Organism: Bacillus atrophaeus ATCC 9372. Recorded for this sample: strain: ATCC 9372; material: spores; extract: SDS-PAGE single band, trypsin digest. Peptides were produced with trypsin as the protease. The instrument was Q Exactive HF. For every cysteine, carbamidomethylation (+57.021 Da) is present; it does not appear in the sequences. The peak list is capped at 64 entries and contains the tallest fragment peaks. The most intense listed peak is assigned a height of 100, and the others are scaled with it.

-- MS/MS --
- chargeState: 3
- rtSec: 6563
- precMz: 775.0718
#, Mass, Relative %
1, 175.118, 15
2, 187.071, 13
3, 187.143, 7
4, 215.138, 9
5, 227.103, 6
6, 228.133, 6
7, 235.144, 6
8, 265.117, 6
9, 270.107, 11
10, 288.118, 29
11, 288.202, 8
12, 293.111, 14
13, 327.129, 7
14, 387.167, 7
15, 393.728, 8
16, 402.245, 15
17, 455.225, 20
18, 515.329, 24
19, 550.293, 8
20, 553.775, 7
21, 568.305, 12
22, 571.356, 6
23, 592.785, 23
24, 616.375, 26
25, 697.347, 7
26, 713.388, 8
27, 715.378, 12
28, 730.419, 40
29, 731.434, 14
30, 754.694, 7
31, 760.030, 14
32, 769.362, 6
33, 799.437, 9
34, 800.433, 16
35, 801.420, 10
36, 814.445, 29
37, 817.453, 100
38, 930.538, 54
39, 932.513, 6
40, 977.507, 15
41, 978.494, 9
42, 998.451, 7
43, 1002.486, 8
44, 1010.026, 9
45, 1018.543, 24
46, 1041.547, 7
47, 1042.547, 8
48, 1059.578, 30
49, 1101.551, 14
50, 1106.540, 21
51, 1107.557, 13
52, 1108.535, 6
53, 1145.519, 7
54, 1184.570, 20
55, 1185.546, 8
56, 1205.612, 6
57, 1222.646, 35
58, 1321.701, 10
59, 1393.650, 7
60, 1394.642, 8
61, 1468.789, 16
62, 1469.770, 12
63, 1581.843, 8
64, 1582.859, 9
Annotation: 175.118 is y(1), 288.202 is y(2), 402.245 is y(3), 515.329 is y(4), 616.375 is y(5), 730.419 is y(6), 817.453 is y(7), 930.538 is y(8), 1059.578 is y(9), 1222.646 is y(10), 1321.701 is y(11), 1468.789 is y(12), 1581.843 is y(13), 1018.543 is y(18)^2, 288.118 is b(3), 1002.486 is b(10), 1101.551 is b(11), 1393.650 is b(13), 713.388 is y(6)-17, 799.437 is y(7)-18, 800.433 is y(7)-17, 1042.547 is y(9)-17, 1205.612 is y(10)-17, 932.513 is y(16)-18^2, 1010.026 is y(18)-17^2, 270.107 is b(3)-18, 187.071 is GE internal, 187.143 is TI-28 internal, 215.138 is TI internal, 227.103 is EP internal, 228.133 is IN internal, 265.117 is YE-28 internal, 293.111 is YE internal, 327.129 is PGDG internal, 455.225 is PGDGK internal, 568.305 is PGDGKI internal, 1394.642 is b(13) 13C, 1582.859 is y(13) 13C
Leading candidate: TGEPGDGKIFVYEISNTINIR - very high
Matched intensity: 69%
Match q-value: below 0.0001
Protein match: Nitrogen-regulated PII-like regulator protein (BATR1942_16175, A0ABM5M1R3)
Order taken from the database: T1-E3, P4-K8